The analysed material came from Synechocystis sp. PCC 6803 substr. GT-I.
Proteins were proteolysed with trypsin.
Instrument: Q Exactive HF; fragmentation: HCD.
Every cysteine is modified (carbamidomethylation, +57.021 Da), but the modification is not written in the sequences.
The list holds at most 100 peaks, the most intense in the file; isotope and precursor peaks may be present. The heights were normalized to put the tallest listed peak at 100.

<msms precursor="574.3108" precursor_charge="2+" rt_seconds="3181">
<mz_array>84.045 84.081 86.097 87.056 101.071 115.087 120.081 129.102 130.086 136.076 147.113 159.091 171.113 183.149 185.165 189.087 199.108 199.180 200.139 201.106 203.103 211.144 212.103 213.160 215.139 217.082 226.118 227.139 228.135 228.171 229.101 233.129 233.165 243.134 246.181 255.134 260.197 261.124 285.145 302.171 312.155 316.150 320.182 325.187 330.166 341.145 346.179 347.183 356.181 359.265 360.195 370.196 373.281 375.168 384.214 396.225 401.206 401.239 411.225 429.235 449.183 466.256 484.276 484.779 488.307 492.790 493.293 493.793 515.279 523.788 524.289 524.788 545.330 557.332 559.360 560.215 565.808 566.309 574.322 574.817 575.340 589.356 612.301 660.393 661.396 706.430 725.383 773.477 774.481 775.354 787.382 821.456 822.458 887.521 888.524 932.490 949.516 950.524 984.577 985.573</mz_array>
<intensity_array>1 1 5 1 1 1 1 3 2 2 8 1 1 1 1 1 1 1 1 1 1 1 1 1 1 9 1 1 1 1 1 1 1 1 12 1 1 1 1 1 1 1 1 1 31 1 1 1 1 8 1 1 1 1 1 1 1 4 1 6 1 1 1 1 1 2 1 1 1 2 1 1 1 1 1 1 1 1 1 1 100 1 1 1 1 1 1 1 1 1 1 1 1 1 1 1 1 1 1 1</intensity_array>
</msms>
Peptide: TPQDFWLLK (prob. 99%)
PTMs: none
Molecular formula: C56H82N12O14
Theoretical neutral mass: 1146.6073 Da
Error: -0.3 ppm
Precursor neutral mass: 1146.607 Da
Identified fragments:
immonium Q-NH3 84.045
immonium K-NH3 84.081
immonium L/I 86.097
immonium Q 101.071
immonium F 120.081
y1-H2O 129.102
y1-NH3 130.086
y1 147.113
immonium W 159.091
a2 171.113
b2 199.108
y2 260.197
y3 373.281
y7-H2O++ 466.256
y8-NH3++ 515.279
y8++ 523.788
y8++ isotope 524.289
y8++ 2nd isotope 524.788
y4 559.360
y5 706.430
y6 821.456
y6 isotope 822.458
y7-NH3 932.490
y7 949.516
y7 isotope 950.524